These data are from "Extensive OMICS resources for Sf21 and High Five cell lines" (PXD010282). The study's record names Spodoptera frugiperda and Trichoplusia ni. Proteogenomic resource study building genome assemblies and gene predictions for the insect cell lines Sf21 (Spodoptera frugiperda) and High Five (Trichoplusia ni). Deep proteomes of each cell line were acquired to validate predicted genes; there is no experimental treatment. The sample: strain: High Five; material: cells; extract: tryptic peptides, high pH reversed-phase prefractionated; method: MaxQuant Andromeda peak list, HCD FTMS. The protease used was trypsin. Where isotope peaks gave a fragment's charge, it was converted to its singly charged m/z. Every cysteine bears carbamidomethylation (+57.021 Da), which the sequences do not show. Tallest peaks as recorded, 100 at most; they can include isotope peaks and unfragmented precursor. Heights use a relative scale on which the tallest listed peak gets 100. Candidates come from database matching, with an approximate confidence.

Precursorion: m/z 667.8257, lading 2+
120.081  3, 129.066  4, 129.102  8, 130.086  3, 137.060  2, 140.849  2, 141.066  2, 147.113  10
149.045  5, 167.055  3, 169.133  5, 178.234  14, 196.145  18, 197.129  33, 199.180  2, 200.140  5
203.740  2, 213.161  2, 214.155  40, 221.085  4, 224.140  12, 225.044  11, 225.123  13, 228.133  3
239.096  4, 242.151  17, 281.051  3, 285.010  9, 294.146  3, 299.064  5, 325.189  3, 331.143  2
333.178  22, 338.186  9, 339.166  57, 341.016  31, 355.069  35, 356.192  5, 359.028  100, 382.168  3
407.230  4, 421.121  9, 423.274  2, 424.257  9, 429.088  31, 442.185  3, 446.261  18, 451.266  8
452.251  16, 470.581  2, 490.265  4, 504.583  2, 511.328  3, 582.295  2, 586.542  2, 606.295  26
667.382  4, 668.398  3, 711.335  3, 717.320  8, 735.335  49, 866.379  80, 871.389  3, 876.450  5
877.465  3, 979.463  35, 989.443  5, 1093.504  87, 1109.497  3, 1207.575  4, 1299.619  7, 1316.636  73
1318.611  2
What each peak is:
mz,ion
147.11,y(1)
333.18,y(3)
446.26,y(4)
606.30,y(5)
735.34,y(6)
866.38,y(7)
979.46,y(8)
1093.50,y(9)
242.15,b(2)
356.19,b(3)
129.10,y(1)-H2O
130.09,y(1)-NH3
717.32,y(6)-H2O
224.14,b(2)-H2O
225.12,b(2)-NH3
338.19,b(3)-H2O
339.17,b(3)-NH3
451.27,b(4)-H2O
452.25,b(4)-NH3
871.39,b(7)-H2O
214.16,a(2)
200.14,internal-LN-CO
228.13,internal-LN
331.14,internal-CLG
421.12,internal-MEC
Top hit: QLNLMECLGEK (confidence 99%)
PTMs: only the fixed ones
Theoretical neutral mass: 1333.6370 Da
Precursor error: -0.1 ppm
Cleavages seen: 8 of 10
Taxon: Trichoplusia ni